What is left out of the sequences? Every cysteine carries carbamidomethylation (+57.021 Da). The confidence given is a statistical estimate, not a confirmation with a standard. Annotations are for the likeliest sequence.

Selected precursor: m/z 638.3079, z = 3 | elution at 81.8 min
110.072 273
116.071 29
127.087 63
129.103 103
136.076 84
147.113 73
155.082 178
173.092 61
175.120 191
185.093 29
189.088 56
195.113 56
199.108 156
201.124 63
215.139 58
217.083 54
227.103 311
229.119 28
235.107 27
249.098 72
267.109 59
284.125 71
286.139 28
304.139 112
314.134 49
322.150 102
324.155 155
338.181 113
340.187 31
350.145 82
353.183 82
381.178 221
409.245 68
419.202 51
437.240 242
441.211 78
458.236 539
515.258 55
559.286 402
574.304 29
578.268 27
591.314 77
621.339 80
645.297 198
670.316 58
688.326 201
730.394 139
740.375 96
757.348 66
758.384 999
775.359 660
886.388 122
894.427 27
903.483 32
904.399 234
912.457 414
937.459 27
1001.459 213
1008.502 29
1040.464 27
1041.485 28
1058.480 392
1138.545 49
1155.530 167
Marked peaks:
m/z 175.12: y1
m/z 458.24: y4
m/z 559.29: y5
m/z 688.33: y6
m/z 775.36: y7
m/z 904.40: y8
m/z 1001.46: y9
m/z 1058.48: y10
m/z 1155.53: y11
m/z 578.27: y11++
m/z 185.09: b2
m/z 322.15: b3
m/z 419.20: b4
m/z 645.30: b6
m/z 758.38: b7
m/z 912.46: b9
m/z 1138.55: b11
m/z 441.21: y4-NH3
m/z 670.32: y6-H2O
m/z 757.35: y7-H2O
m/z 886.39: y8-H2O
m/z 1040.46: y10-H2O
m/z 304.14: b3-H2O
m/z 740.38: b7-H2O
m/z 730.39: a7
m/z 127.09: int(PG-CO)
m/z 155.08: int(PG)
m/z 189.09: int(ES-CO)
m/z 195.11: int(PP)
m/z 199.11: int(TP)
m/z 217.08: int(ES)
m/z 227.10: int(PE)
m/z 284.13: int(GPE)
m/z 314.13: int(PES)
m/z 324.16: int(PPE)
m/z 340.19: int(PEL)
m/z 381.18: int(PGPE)
m/z 437.24: int(PPEL)
m/z 591.31: int(PPELPG)
m/z 110.07: imm H
Call: PSHPPELPGPESETPGER
How sure: 99%
Modifications: none
Error: +2.9 ppm
Measured neutral mass: 1911.902 Da
Residues whose order the peaks leave open: P1-S2, P5-E6, P15-E17

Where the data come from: Sample origin: Homo sapiens. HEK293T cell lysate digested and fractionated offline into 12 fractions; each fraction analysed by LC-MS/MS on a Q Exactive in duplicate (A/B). Recorded for this sample: strain: HEK293T; material: cells; method: Q Exactive, data-dependent MS/MS. MS2 fragmentation method: HCD.